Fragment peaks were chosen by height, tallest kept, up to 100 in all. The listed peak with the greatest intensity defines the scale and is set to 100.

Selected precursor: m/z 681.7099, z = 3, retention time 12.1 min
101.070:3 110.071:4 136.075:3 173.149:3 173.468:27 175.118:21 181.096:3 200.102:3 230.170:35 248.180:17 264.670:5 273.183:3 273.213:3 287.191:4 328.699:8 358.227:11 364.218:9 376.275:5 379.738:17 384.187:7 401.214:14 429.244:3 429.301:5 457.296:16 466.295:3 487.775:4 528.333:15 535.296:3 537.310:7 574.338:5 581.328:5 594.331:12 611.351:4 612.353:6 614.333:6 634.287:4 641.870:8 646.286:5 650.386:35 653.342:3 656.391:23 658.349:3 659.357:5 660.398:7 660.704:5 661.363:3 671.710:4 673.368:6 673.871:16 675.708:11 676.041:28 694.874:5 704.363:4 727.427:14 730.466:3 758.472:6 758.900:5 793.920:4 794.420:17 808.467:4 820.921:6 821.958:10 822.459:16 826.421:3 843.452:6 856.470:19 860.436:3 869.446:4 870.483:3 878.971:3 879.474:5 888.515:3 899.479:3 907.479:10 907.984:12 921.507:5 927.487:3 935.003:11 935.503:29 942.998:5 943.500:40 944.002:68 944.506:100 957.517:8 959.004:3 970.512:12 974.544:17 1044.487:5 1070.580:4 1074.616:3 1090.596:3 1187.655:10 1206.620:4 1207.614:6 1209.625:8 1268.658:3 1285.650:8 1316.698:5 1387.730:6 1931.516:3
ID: [+229.1629]-GAVAQAENVSEK[+229.1629]PQ[+0.9840]R (prob. 95%)
Mods: a TMT 6/10/11-plex tag on the N-terminus, a TMT 6/10/11-plex tag on K12 and deamidation on Q14
Formula: C81[13C]8H149N23[15N]2O29
Cleavages seen: 13 of 14
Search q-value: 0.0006
Protein's organism: Chaetomium thermophilum
Stretches of unproven order: S10-E11
Fragment ions: 101.070: imm. Q, 175.118: y1, 230.170: whole tag, 287.191: b1, 358.227: b2, 379.738: y4(2+), 384.187: y3-NH3, 401.214: y3, 429.301: a3, 457.296: b3, 487.775: y6(2+), 528.333: b4, 537.310: y7(2+), 574.338: internal SEK[+229.1629], 594.331: y8(2+), 656.391: b5, 675.708: precursor-H2O(3+), 676.041: precursor-NH3(3+), 727.427: b6, 758.472: y4, 793.920: y12(2+), 821.958: b12(2+), 822.459: b12(2+) M+1, 843.452: y13(2+), 856.470: b7, 870.483: b13(2+), 878.971: y14(2+), 879.474: y14(2+) M+1, 935.003: b14(2+), 957.517: y6-NH3, 970.512: b8, 974.544: y6, 1187.655: y8, 1285.650: b11, 1316.698: y9, 1387.730: y10

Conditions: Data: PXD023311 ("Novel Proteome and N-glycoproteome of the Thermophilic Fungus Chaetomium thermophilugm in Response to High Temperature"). Sample source (organism): Thermochaetoides thermophila. Experimental condition: strain: CGMCC 3.17990; material: mycelium; medium: CCM medium; time: 3 days growth; temperature: 30, 50 and 55 °C mixed in one TMT set; fraction: 8. For digestion, trypsin was used. These are HCD spectra acquired on Q Exactive Plus.